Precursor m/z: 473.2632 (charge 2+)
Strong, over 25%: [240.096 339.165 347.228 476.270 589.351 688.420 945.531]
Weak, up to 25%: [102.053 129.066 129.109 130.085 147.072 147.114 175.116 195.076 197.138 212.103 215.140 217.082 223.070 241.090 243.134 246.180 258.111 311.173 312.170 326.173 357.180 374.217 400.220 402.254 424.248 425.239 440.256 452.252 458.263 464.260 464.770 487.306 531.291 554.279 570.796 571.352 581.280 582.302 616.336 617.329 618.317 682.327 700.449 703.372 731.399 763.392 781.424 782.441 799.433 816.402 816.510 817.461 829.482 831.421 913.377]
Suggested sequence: EQVLETVK (99%)
PTMs: none
Elemental formula: C41H72N10O15
Precursor mass error: -6.4 ppm
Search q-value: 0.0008
Annotation: y1 147.114 | y2 246.180 | y3 347.228 | y4 476.270 | y5 589.351 | y6 688.420 | y7 816.510 | b2 258.111 | b3 357.180 | b7 799.433 | y1-NH3 130.085 | y4-H2O 458.263 | y5-H2O 571.352 | y7-NH3++ 400.220 | b2-H2O 240.096 | b2-NH3 241.090 | b3-H2O 339.165 | b4-H2O 452.252 | b5-H2O 581.280 | b6-H2O 682.327 | b7-H2O 781.424 | a1 102.053 | p-H2O++ 464.260 | p-NH3++ 464.770 | p 945.531 | LE-CO internal 215.140 | LE internal 243.134

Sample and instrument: Digestion protease: trypsin.